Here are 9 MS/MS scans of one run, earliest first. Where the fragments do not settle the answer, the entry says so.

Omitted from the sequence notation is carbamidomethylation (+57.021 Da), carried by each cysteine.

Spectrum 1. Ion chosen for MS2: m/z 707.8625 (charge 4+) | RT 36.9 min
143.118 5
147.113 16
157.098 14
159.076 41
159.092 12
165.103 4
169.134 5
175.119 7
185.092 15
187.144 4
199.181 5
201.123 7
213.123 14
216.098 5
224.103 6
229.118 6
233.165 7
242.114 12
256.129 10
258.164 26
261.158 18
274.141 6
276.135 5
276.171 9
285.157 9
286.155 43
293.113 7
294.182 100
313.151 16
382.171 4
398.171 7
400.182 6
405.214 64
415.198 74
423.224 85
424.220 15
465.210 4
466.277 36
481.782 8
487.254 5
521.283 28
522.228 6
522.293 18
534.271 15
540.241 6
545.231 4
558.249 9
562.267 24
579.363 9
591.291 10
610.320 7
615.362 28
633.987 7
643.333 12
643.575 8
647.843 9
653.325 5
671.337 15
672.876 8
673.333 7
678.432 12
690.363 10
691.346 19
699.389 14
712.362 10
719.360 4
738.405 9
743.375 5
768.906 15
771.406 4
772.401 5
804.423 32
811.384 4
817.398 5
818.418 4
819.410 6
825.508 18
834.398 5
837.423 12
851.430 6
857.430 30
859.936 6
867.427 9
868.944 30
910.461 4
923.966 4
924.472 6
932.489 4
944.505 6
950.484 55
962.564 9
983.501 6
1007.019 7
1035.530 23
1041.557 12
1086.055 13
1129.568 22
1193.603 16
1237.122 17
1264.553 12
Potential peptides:
  SAVPSGASTGIYEALELRDGDKSVYGGK picked at isotope +1 (confident)
Peaks accounted for: 147.113: y1, 261.158: y3, 424.220: y4, 610.320: y6, 910.461: y9, 647.843: y12^2+, 712.362: y13^2+, 768.906: y14^2+, 804.423: y15^2+, 868.944: y16^2+, 950.484: y17^2+, 633.987: y17^3+, 1007.019: y18^2+, 1035.530: y19^2+, 1086.055: y20^2+, 1129.568: y21^2+, 1193.603: y23^2+, 1237.122: y24^2+, 857.430: y25^3+, 159.076: b2, 859.936: y16-H2O^2+, 216.098: SGA internal, 224.103: PSG-H2O internal, 242.114: PSG internal, 313.151: PSGA internal, 400.182: PSGAS internal

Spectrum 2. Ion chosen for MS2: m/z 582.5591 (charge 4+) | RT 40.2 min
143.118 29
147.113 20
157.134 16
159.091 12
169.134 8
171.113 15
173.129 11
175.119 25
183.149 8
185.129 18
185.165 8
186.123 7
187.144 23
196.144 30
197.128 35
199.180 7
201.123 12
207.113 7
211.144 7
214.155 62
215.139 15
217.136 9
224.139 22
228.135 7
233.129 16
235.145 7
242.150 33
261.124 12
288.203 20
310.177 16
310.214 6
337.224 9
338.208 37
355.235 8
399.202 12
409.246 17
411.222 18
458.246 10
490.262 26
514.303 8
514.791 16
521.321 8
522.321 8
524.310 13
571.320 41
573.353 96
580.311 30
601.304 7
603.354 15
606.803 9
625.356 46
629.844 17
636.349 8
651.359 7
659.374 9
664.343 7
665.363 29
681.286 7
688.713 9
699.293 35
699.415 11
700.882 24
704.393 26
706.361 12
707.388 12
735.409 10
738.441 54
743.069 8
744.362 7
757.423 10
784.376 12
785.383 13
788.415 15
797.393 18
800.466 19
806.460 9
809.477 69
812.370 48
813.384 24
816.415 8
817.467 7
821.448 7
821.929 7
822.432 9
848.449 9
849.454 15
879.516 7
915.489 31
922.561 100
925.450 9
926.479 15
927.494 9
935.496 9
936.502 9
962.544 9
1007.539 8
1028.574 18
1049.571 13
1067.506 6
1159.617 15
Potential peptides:
  SAMHNTGILAAVMLDTKGPEIR picked at isotope +2 (confident)
Peaks accounted for: 175.119: y1, 288.203: y2, 514.303: y4, 571.320: y5, 699.415: y6, 800.466: y7, 915.489: y8, 458.246: y8^2+, 1028.574: y9, 514.791: y9^2+, 1159.617: y10, 580.311: y10^2+, 629.844: y11^2+, 665.363: y12^2+, 700.882: y13^2+, 757.423: y14^2+, 699.293: b7, 812.370: b8, 925.450: b9, 784.376: a8, 242.150: AAV internal, 355.235: GILA internal, 785.383: a8 13C

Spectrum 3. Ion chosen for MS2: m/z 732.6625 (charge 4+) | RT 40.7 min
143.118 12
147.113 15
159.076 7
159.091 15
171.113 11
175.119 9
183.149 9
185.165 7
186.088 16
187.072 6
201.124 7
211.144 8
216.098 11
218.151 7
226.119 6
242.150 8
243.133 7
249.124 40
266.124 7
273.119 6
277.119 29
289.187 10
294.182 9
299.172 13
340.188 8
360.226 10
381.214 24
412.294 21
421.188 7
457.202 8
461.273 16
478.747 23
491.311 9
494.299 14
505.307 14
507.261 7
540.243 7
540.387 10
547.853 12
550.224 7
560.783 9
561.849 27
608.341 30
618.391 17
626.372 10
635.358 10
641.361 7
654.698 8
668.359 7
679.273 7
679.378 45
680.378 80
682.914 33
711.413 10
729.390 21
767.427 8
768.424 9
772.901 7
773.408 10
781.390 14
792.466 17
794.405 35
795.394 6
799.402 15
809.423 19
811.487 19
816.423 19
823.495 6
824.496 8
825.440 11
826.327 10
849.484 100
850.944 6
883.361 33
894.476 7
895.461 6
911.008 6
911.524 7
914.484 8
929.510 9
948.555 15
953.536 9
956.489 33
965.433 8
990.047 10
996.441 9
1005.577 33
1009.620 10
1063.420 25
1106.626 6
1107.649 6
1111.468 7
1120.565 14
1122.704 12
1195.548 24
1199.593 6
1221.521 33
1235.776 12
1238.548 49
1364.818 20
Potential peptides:
  KGLIKPGESVLIEPTSGNTGVGLAFTAAAK picked at isotope +1 (confident)
Peaks accounted for: 147.113: y1, 218.151: y2, 289.187: y3, 360.226: y4, 461.273: y5, 608.341: y6, 679.378: y7, 340.188: y7^2+, 792.466: y8, 849.484: y9, 948.555: y10, 1005.577: y11, 1106.626: y12, 412.294: b4, 540.387: b5, 823.495: b8, 1009.620: b10, 505.307: b10^2+, 1122.704: b11, 561.849: b11^2+, 1235.776: b12, 618.391: b12^2+, 1364.818: b13, 682.914: b13^2+, 911.008: b18^2+, 641.361: b19^3+, 990.047: b20^2+, 201.124: y2-NH3, 772.901: y17-H2O^2+, 773.408: y17-NH3^2+, 894.476: y19-NH3^2+, 242.150: GLA internal, 273.119: GNT internal, 457.202: PTSGN internal, 680.378: y7 13C, 824.496: b8 13C

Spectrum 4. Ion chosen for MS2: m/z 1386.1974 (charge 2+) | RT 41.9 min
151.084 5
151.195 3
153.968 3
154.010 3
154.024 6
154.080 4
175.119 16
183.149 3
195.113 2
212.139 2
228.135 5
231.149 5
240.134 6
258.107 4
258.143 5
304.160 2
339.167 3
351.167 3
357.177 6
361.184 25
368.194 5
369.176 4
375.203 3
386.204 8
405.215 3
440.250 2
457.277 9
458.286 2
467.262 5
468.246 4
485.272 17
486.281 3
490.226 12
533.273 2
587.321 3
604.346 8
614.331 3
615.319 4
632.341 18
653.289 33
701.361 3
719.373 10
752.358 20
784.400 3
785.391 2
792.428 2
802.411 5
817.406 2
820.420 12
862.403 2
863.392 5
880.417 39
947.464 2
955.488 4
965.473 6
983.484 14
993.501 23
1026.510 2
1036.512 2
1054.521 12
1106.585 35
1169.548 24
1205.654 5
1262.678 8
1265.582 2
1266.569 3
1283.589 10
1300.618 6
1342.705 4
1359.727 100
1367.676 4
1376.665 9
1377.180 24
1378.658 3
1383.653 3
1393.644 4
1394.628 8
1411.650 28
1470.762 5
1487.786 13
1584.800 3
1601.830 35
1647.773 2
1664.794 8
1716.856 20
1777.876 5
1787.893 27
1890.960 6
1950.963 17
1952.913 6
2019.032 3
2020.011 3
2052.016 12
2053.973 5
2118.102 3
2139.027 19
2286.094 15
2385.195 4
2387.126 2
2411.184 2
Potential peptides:
  KEQVFSTYADNQPGVLIQVYEGER picked at isotope +1 (confident)
Peaks accounted for: 175.119: y1, 304.160: y2, 361.184: y3, 490.226: y4, 653.289: y5, 752.358: y6, 880.417: y7, 993.501: y8, 1106.585: y9, 1205.654: y10, 1262.678: y11, 1359.727: y12, 1487.786: y13, 1601.830: y14, 1716.856: y15, 1787.893: y16, 1950.963: y17, 2052.016: y18, 1026.510: y18^2+, 2139.027: y19, 2286.094: y20, 258.143: b2, 386.204: b3, 485.272: b4, 632.341: b5, 719.373: b6, 820.420: b7, 983.484: b8, 1054.521: b9, 1169.548: b10, 1283.589: b11, 1411.650: b12, 1664.794: b15, 1777.876: b16, 1890.960: b17, 2019.032: b18, 2118.102: b19, 862.403: y7-H2O, 863.392: y7-NH3, 1342.705: y12-NH3, 1470.762: y13-NH3, 1584.800: y14-NH3, 240.134: b2-H2O, 368.194: b3-H2O, 369.176: b3-NH3, 467.262: b4-H2O, 468.246: b4-NH3, 614.331: b5-H2O, 615.319: b5-NH3, 701.361: b6-H2O, 802.411: b7-H2O, 965.473: b8-H2O, 1036.512: b9-H2O, 1265.582: b11-H2O, 1266.569: b11-NH3, 1393.644: b12-H2O, 1394.628: b12-NH3, 1647.773: b15-NH3, 457.277: a4, 604.346: a5, 792.428: a7, 955.488: a8, 1383.653: a12, 1377.180: parent-NH3^2+, 228.135: QV internal, 258.107: EQ internal, 339.167: EQV-H2O internal, 357.177: EQV internal, 375.203: QVF internal

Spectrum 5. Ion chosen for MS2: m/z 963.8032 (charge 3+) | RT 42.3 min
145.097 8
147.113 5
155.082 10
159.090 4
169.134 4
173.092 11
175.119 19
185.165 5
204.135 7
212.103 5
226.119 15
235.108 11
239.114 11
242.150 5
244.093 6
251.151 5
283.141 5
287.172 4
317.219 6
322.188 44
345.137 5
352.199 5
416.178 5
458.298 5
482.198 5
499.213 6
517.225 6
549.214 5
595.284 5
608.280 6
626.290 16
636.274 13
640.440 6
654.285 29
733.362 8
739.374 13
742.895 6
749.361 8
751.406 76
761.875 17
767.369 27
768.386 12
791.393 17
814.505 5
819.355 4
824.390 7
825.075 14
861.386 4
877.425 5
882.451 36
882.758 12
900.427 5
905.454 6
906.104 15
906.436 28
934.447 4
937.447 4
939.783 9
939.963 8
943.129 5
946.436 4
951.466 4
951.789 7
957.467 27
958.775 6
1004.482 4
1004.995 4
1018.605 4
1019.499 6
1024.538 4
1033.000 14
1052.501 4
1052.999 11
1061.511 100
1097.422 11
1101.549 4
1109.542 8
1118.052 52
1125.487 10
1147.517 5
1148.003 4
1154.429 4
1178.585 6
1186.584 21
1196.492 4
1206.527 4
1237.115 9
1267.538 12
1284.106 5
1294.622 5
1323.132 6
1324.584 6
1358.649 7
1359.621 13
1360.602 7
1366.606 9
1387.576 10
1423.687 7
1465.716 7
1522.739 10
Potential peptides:
  ATAGDTHLGGEDFDNRLVNHFVAEFR picked at isotope +1 (confident)
Peaks accounted for: 175.119: y1, 322.188: y2, 226.119: y3^2+, 1019.499: y8, 751.406: y12^2+, 882.451: y14^2+, 939.963: y15^2+, 1004.482: y16^2+, 1033.000: y17^2+, 1061.511: y18^2+, 1118.052: y19^2+, 1186.584: y20^2+, 1237.115: y21^2+, 1294.622: y22^2+, 1323.132: y23^2+, 1358.649: y24^2+, 906.104: y24^3+, 939.783: y25^3+, 173.092: b2, 416.178: b5, 517.225: b6, 654.285: b7, 767.369: b8, 824.390: b9, 1125.487: b12, 1387.576: b14, 1284.106: b24^2+, 1101.549: y9-NH3, 742.895: y12-NH3^2+, 1052.501: y18-H2O^2+, 1052.999: y18-NH3^2+, 1109.542: y19-NH3^2+, 155.082: b2-H2O, 283.141: b4-H2O, 499.213: b6-H2O, 636.274: b7-H2O, 749.361: b8-H2O, 145.097: a2, 626.290: a7, 739.374: a8, 957.467: parent-H2O^3+, 239.114: TH internal, 244.093: AGD internal, 251.151: HL internal, 352.199: THL internal, 906.436: y24^3+ 13C

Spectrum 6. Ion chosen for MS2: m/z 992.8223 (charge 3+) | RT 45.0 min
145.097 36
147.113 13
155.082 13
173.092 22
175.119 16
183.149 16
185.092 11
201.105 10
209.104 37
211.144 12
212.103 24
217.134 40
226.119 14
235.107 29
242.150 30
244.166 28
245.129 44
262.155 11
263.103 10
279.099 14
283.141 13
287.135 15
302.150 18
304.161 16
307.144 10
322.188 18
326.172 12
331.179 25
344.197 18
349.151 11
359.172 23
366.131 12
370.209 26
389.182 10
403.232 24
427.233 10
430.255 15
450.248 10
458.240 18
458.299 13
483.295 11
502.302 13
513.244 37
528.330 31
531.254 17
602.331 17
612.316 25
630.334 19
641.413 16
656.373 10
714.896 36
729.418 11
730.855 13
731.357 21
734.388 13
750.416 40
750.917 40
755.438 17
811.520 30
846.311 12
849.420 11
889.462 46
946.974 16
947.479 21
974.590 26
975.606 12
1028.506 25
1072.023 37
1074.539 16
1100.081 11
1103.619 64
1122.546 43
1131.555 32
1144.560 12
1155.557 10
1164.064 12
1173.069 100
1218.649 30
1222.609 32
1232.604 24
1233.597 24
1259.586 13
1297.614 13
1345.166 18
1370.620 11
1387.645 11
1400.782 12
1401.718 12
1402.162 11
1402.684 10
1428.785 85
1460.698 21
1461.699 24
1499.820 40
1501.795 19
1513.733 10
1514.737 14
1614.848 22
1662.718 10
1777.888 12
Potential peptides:
  TAGGPFVTTSYDYDAPIDEYGLIRQPK picked at isotope +2 (confident)
Peaks accounted for: 147.113: y1, 244.166: y2, 528.330: y4, 641.413: y5, 811.520: y7, 1103.619: y9, 1218.649: y10, 1428.785: y12, 714.896: y12^2+, 1499.820: y13, 750.416: y13^2+, 1614.848: y14, 889.462: y15^2+, 946.974: y16^2+, 1028.506: y17^2+, 1072.023: y18^2+, 1122.546: y19^2+, 1173.069: y20^2+, 1222.609: y21^2+, 173.092: b2, 287.135: b4, 531.254: b6, 1164.064: y20-H2O^2+, 155.082: b2-H2O, 212.103: b3-H2O, 513.244: b6-H2O, 612.316: b7-H2O, 145.097: a2, 183.149: PI-CO internal, 211.144: PI internal, 217.134: PF-CO internal, 226.119: QP internal, 245.129: PF internal, 279.099: YD internal, 283.141: AGGP internal, 302.150: GPF internal, 326.172: PID internal, 344.197: PFV internal, 359.172: GGPF internal, 366.131: SYD internal, 750.917: y13^2+ 13C, 947.479: y16^2+ 13C

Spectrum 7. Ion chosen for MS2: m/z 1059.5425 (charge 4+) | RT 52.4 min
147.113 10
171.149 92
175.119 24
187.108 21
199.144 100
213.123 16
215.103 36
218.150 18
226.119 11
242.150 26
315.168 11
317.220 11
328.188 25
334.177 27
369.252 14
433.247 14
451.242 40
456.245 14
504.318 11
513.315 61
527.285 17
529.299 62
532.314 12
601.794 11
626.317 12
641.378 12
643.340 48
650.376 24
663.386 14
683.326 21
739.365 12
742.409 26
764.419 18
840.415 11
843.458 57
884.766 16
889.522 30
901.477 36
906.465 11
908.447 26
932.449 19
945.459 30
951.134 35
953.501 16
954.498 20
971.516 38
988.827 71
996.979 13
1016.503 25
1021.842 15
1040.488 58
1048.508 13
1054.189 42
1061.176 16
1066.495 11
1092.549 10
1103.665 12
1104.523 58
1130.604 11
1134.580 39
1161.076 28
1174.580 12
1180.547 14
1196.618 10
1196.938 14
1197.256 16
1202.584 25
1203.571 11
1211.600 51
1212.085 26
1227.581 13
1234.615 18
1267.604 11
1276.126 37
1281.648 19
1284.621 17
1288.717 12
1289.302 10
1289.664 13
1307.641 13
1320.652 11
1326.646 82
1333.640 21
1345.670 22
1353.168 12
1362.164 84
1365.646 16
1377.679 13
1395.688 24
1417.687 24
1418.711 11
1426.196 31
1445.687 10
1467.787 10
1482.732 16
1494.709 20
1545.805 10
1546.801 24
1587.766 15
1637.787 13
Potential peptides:
  VVLGYLNSLVGVEHDQLNAASKAEDDVNFYQTVNPDVAK picked at isotope +3 (leaning)
  VVLGYLNSLVGVEHDQLN[Deamidated]AASKAEDDVNFYQTVNPDVAK picked at isotope +2 (doubtful)
  VVLGYLN[Deamidated]SLVGVEHDQLNAASKAEDDVNFYQTVNPDVAK picked at isotope +2 (doubtful)
Peaks accounted for under the best match: 147.113: y1, 218.150: y2, 317.220: y3, 529.299: y5, 643.340: y6, 742.409: y7, 843.458: y8, 971.516: y9, 1134.580: y10, 1281.648: y11, 1395.688: y12, 1587.766: y29^2+, 1307.641: y36^3+, 199.144: b2, 369.252: b4, 532.314: b5, 1197.256: b33^3+, 626.317: y6-NH3, 953.501: y9-H2O, 954.498: y9-NH3, 1377.679: y12-H2O, 739.365: y13-NH3^2+, 171.149: a2, 504.318: a5, 315.168: LNS internal, 334.177: LGY internal, 433.247: VLGY internal

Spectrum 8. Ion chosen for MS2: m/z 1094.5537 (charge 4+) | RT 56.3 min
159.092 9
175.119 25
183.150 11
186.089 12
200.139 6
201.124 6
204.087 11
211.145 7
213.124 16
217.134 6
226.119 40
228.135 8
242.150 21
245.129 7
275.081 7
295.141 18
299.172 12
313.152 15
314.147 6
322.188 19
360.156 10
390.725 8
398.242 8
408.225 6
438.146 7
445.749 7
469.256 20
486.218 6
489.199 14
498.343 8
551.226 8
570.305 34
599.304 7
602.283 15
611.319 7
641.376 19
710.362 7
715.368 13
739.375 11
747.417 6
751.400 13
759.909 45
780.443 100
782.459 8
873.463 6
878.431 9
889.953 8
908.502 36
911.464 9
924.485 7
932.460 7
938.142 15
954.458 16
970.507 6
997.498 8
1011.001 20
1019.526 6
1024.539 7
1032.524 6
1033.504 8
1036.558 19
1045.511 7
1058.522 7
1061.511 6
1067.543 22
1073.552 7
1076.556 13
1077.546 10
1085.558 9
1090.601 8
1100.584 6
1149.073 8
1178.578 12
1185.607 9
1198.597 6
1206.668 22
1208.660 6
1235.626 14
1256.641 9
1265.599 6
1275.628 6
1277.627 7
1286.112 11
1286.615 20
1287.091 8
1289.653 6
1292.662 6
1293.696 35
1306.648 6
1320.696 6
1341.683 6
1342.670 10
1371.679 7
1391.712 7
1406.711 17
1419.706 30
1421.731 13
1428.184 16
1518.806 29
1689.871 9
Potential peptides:
  LQEDLKTNKDAYPFDEIIYCNIGNPQSLGQQPITFFR picked at isotope +2 (confident)
Peaks accounted for: 175.119: y1, 322.188: y2, 469.256: y3, 570.305: y4, 780.443: y6, 390.725: y6^2+, 908.502: y7, 1036.558: y8, 1206.668: y10, 1293.696: y11, 1518.806: y13, 759.909: y13^2+, 1689.871: y15, 242.150: b2, 486.218: b4, 599.304: b5, 1185.607: b10, 1256.641: b11, 1419.706: b12, 710.362: b12^2+, 954.458: b16^2+, 1011.001: b17^2+, 1067.543: b18^2+, 1149.073: b19^2+, 1286.112: b21^2+, 1428.184: b24^2+, 445.749: y7-H2O^2+, 1019.526: y8-NH3, 1076.556: y9-NH3, 751.400: y13-NH3^2+, 1289.653: y22-NH3^2+, 924.485: b8-H2O, 1391.712: a12, 183.150: PI-CO internal, 186.089: GQ internal, 200.139: NI-CO internal, 201.124: SL internal, 211.145: PI internal, 217.134: PF-CO internal, 226.119: PQ internal, 228.135: NI internal, 245.129: PF internal, 275.081: CN internal, 295.141: PQS-H2O internal, 299.172: LGQ internal, 313.152: PQS internal, 314.147: GQQ internal, 360.156: PFD internal, 438.146: YCN internal, 489.199: PFDE internal, 551.226: IYCN internal, 602.283: PFDEI internal, 611.319: PQSLGQ internal, 715.368: PFDEII internal, 1286.615: b21^2+ 13C

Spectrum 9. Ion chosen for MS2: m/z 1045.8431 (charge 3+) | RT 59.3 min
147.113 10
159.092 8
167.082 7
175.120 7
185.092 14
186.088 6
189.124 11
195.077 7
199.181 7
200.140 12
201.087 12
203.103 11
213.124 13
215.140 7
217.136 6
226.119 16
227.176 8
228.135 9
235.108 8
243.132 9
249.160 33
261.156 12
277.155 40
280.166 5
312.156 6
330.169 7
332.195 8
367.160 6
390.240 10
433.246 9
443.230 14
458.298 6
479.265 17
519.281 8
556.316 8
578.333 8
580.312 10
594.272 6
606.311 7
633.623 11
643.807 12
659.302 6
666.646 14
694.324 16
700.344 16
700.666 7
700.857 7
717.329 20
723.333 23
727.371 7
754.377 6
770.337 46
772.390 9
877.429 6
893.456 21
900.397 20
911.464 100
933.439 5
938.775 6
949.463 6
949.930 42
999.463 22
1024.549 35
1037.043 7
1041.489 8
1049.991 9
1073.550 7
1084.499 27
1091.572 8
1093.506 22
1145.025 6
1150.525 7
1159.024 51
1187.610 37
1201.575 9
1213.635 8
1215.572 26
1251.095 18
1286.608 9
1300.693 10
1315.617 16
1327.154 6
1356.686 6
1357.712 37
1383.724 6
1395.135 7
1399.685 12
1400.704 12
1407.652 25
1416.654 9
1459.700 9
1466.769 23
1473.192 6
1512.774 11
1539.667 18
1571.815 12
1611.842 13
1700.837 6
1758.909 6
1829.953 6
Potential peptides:
  GYFEDRRPASNMDPYVVTSMIAETTILG picked at isotope +2 (fairly confident)
Peaks accounted for: 189.124: y2, 1539.667: b13, 770.337: b13^2+, 900.397: b15^2+, 949.930: b16^2+, 999.463: b17^2+, 1049.991: b18^2+, 1093.506: b19^2+, 1159.024: b20^2+, 1215.572: b21^2+, 1251.095: b22^2+, 1315.617: b23^2+, 1416.654: b25^2+, 1473.192: b26^2+, 1084.499: b19-H2O^2+, 1407.652: b25-H2O^2+

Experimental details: Species: Arabidopsis thaliana. Freeze-dried seeds extracted in Tris/sucrose/KCl/MgCl2 buffer with cycloheximide and chloramphenicol; chloroform/methanol precipitation; tryptic digest; Oasis HLB SPE cleanup; nanoAcquity 2-D UPLC coupled to Q Exactive HF. Conditions of this sample: strain: Columbia-0; material: germinating seeds; genotype: wild type; extract: total protein, chloroform/methanol precipitation, tryptic digest. Protein digestion was performed with trypsin. MS2 spectra: HCD, acquired on Q Exactive HF.